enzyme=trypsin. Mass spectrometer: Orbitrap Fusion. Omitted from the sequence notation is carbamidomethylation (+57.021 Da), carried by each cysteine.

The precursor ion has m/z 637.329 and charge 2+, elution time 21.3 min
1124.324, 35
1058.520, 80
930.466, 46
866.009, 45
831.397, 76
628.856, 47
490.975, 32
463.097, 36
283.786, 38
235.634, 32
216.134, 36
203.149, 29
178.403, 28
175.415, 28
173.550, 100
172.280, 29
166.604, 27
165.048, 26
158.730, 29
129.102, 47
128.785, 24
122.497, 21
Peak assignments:
* 831.397 = y6
* 930.466 = y7
* 1058.520 = y8
* 216.134 = b2
Best hit: SKQVMEMHKR
Probability correct: 90%
Also possible: none close
Modifications: none
Chemical formula: C52H92N18O15S2
Explained intensity: 27%
Bonds covered: 3 of 9
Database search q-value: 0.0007
Order taken from the database: S1-K2, M5-R10